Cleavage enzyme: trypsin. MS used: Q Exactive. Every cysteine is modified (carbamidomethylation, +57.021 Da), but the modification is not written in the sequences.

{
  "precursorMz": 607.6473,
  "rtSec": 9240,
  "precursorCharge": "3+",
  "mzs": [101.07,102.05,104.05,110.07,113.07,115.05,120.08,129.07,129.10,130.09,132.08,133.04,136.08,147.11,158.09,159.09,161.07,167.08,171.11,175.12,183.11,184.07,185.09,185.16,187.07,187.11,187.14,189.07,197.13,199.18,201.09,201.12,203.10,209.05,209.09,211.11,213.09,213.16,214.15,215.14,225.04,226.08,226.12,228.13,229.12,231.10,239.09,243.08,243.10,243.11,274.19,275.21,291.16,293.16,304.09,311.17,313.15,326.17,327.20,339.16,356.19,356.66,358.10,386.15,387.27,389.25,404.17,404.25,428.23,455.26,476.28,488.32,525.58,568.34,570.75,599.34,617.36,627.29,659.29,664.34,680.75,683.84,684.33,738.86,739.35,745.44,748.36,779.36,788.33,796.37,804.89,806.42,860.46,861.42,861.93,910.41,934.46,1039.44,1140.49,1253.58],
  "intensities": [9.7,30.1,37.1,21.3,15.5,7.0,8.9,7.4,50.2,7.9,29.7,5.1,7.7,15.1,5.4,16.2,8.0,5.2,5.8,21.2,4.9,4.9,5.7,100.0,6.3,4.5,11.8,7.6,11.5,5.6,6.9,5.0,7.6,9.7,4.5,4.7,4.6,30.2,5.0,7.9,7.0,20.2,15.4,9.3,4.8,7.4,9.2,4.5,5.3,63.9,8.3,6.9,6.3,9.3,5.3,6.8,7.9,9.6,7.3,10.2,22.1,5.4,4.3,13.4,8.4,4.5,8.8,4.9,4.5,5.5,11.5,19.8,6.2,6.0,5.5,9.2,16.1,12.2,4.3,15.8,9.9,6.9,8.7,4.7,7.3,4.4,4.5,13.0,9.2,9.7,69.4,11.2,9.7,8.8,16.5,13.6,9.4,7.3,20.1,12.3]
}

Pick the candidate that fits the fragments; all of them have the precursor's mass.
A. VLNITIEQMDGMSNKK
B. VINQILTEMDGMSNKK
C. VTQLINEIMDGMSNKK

B
Counting the matched b and y ions gives 11 for A, 19 for B and 9 for C.

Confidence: 0.99
Assigned peaks: 101.07 -> imm(Q); 102.05 -> imm(E); 104.05 -> imm(M); 129.10 -> y1-H2O; 130.09 -> y1-NH3; 147.11 -> y1; 185.16 -> a2; 213.16 -> b2; 275.21 -> y2; 304.09 -> internal MDG; 327.20 -> b3; 356.19 -> internal INQ; 389.25 -> y3; 455.26 -> b4; 476.28 -> y4; 568.34 -> b5; 570.75 -> y10²⁺; 627.29 -> y11²⁺; 664.34 -> y6; 683.84 -> y12²⁺; 684.33 -> y12²⁺ isotope; 738.86 -> y13-H2O²⁺; 739.35 -> y13-NH3²⁺; 779.36 -> y7; 796.37 -> y14-NH3²⁺; 804.89 -> y14²⁺; 861.42 -> y15²⁺; 861.93 -> y15²⁺ isotope; 910.41 -> y8; 1039.44 -> y9; 1140.49 -> y10; 1253.58 -> y11